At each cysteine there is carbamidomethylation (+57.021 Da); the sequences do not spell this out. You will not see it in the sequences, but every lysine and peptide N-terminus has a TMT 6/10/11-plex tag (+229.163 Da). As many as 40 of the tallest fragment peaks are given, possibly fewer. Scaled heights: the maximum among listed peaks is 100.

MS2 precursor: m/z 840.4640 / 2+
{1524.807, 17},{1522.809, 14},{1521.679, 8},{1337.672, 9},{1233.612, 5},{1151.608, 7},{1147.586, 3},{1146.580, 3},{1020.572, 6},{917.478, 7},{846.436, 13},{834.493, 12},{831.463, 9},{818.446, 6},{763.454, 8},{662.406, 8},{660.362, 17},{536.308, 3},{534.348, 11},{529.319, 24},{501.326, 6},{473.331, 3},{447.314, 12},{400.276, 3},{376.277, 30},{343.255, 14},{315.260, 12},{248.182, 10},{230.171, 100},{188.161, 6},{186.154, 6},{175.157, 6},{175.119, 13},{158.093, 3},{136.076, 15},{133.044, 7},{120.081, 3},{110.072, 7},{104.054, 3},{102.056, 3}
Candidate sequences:
  LGEMWATQSAK (prob. 99%)
Theoretical neutral mass: 1678.9118 Da
Mass error: +1.0 ppm
Share of listed intensity explained: 73%
Cleavages seen: 10 of 10
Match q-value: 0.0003
Species: Oreochromis niloticus
Neutral mass: 1678.913 Da
Peak labels: immonium E 102.056; immonium M 104.054; tag ion 230.171; a_1 315.260; b_1 343.255; y_1 376.277; b_2 400.276; y_2 447.314; a_3 501.326; b_3 529.319; y_3 534.348; b_4 660.362; y_4 662.406; y_5 763.454; a_5 818.446; prec-H2O^2 831.463; y_6 834.493; b_5 846.436; b_6 917.478; y_7 1020.572; b_8 1146.580; b_8 13C 1147.586; y_8 1151.608; b_9 1233.612; y_10 1337.672

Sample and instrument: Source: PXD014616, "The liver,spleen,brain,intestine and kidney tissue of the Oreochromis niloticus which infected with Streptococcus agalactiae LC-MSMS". The biological source of the sample is Oreochromis niloticus niloticus. The enzyme used for digestion was trypsin. Tandem mass spectra were obtained on Q Exactive by means of HCD fragmentation.